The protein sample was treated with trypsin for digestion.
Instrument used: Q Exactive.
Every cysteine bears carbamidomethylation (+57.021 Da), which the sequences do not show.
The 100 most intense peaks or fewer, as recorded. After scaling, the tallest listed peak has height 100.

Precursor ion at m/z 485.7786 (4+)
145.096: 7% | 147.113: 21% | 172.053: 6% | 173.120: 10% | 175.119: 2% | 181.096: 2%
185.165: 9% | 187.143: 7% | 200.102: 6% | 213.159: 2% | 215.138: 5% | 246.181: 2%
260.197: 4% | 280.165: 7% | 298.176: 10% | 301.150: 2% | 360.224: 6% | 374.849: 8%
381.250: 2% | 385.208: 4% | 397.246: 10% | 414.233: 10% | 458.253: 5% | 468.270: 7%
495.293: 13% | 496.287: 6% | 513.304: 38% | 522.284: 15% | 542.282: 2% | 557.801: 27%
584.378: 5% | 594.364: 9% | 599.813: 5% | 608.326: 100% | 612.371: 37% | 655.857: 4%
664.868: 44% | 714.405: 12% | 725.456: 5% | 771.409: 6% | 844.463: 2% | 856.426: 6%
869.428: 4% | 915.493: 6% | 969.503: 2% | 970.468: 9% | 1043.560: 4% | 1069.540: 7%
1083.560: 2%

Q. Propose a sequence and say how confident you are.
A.
- KSPTVVITAQAVRNDNVK (0.99)

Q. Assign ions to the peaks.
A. 147.113 [y_1], 185.165 [int VI-CO], 187.143 [int IT-CO], 200.102 [int AQ], 213.159 [int VI], 215.138 [int IT], 246.181 [y_2], 298.176 [b_6-NH3++], 301.150 [int TAQ], 360.224 [y_3], 385.208 [int SPTV], 397.246 [int PTVV], 414.233 [b_4], 458.253 [y_8++], 495.293 [b_5-H2O], 513.304 [b_5], 522.284 [y_9++], 557.801 [y_10++], 584.378 [a_6], 594.364 [b_6-H2O], 599.813 [y_11-NH3++], 608.326 [y_11++], 612.371 [b_6], 655.857 [y_12-H2O++], 664.868 [y_12++], 714.405 [y_13++], 725.456 [b_7], 844.463 [y_7], 915.493 [y_8], 1043.560 [y_9]

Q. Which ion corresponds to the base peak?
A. mz=608.326; ion=y_11++; description=the last 11 residues (TAQAVRNDNVK), charge 2+

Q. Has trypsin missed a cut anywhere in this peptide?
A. n = 2; after K1 and R13.

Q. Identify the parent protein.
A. Vitellogenin B1 (vtg b1, Q7SZF6), residues 1344 to 1361; the same sequence is also encoded elsewhere (other genes: 1).

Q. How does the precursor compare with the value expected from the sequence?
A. By calculation the m/z is 485.7785, which means an error of +0.1 ppm.